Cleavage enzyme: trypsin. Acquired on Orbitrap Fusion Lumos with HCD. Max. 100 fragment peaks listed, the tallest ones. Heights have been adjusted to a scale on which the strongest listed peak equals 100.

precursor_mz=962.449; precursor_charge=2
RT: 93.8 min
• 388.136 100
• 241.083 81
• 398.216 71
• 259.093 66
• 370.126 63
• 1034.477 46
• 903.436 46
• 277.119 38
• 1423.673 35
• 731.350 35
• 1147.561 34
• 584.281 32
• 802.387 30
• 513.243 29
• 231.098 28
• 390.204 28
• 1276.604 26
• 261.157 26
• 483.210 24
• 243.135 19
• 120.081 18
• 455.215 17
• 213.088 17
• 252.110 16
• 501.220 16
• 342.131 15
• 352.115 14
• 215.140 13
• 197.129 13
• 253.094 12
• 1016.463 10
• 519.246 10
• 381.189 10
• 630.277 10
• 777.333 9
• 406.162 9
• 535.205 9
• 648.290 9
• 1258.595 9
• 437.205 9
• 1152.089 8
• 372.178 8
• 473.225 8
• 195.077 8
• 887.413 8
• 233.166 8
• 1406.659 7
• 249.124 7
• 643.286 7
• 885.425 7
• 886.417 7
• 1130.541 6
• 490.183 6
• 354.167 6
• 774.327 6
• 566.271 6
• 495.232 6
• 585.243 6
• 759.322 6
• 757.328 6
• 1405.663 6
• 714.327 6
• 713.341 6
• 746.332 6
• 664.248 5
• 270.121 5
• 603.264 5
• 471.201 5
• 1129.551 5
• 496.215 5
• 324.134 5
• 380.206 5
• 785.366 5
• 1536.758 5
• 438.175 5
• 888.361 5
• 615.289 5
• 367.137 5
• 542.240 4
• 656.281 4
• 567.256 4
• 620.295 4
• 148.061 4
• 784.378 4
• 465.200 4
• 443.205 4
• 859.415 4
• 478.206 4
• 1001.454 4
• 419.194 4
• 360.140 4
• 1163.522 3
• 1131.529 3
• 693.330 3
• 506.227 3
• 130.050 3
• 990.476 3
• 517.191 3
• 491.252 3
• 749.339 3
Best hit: EEEIFELMTAFADHNK (prob. 99%)
Modified residues: none
Calculated monoisotopic mass: 1922.8720 Da
Bond coverage: 13 of 15
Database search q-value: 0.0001
Order not shown by the fragments: N15-K16
Annotation: y2 at 261.157, y3 at 398.216, y4 at 513.243, y5 at 584.281, y6 at 731.350, y7 at 802.387, y8 at 903.436, y9 at 1034.477, y10 at 1147.561, y11 at 1276.604, y12 at 1423.673, y13 at 1536.758, b2 at 259.093, b3 at 388.136, b4 at 501.220, b5 at 648.290, b6 at 777.333, y3-H2O at 380.206, y3-NH3 at 381.189, y4-H2O at 495.232, y4-NH3 at 496.215, y5-H2O at 566.271, y5-NH3 at 567.256, y6-H2O at 713.341, y6-NH3 at 714.327, y7-H2O at 784.378, y7-NH3 at 785.366, y8-H2O at 885.425, y8-NH3 at 886.417, y9-H2O at 1016.463, y10-H2O at 1129.551, y10-NH3 at 1130.541, y11-H2O at 1258.595, y12-H2O at 1405.663, y12-NH3 at 1406.659, b2-H2O at 241.083, b3-H2O at 370.126, b4-H2O at 483.210, b5-H2O at 630.277, b6-H2O at 759.322, a2 at 231.098, a3 at 360.140, a4 at 473.225, a5 at 620.295, a6 at 749.339, EI-CO internal at 215.140, EI internal at 243.135, FE-CO internal at 249.124, HN internal at 252.110, DH internal at 253.094, FE internal at 277.119, ADH internal at 324.134, EEI-H2O internal at 354.167, DHN internal at 367.137, EEI internal at 372.178, EIF internal at 390.204, ADHN internal at 438.175, FADH internal at 471.201, EEIF internal at 519.246, Imm-F at 120.081